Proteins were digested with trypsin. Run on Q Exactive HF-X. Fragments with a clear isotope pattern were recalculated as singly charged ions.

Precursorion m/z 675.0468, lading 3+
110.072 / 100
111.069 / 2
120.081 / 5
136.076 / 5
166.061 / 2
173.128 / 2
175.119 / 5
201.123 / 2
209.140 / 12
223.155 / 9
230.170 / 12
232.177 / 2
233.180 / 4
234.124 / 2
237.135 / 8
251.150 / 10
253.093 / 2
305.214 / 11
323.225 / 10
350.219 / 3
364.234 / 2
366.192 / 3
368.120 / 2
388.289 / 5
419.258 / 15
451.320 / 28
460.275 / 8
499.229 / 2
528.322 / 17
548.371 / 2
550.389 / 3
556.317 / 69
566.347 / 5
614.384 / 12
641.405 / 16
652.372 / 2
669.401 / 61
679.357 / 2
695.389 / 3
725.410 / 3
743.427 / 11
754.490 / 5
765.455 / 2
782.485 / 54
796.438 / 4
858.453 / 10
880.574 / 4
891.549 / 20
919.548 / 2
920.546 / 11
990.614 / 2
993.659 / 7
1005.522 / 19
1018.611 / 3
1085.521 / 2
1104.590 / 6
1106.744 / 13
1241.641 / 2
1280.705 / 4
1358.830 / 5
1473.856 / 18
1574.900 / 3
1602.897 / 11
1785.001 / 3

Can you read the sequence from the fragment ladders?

The precursor, m/z 675.0468 with charge state 3+, has neutral mass 2022.119 Da.

Reading from the C-terminal end, the y series starts at water plus a proton (19.018):
y1 451.320: +432.302 = K(+304.21)
y2 614.384: +163.064 = Y
y3 743.427: +129.043 = E
y4 858.453: +115.026 = D
y5 1005.522: +147.069 = F
y6 1104.590: +99.068 = V
y7 1241.641: +137.051 = H
From the final y ion to the full peptide (MH+): 781.48 = unidentified residues

b series read N-terminus first; origin at a proton (1.007):
b1 419.258: +418.251 = N with the terminal +304.21
b2 556.317: +137.059 = H
b3 669.401: +113.084 = L/I
b4 782.485: +113.084 = L/I
b5 919.548: +137.063 = H
b6 1018.611: +99.063 = V
b8 1280.705: +262.094 = a gap, perhaps D + F, or M + M
MH+ less water exceeds the last b ion by 724.41, corresponding to unidentified residues

(+304.21)-NHLLHVFDEYK(+304.21) is the matched peptide, and its calculated mass is 2022.118 Da. The masses do not tell L from I, so that choice is not read from the ladders.

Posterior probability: 99%
Annotation: imm(H) = 110.072, imm(F) = 120.081, imm(Y) = 136.076, int. HV-28 = 209.140, int. HL-28 = 223.155, int. HV = 237.135, int. HL = 251.150, tag ion = 305.214, int. LHV = 350.219, int. HLL = 364.234, b1 = 419.258, y1 = 451.320, b5^2+ = 460.275, int. HVFD = 499.229, a2 = 528.322, b2 = 556.317, y2 = 614.384, a3 = 641.405, b3-17 = 652.372, b3 = 669.401, y3-18 = 725.410, y3 = 743.427, a4 = 754.490, b4-17 = 765.455, b4 = 782.485, y4 = 858.453, a5 = 891.549, b5 = 919.548, a6 = 990.614, y5 = 1005.522, b6 = 1018.611, y6 = 1104.590, y7 = 1241.641, b8 = 1280.705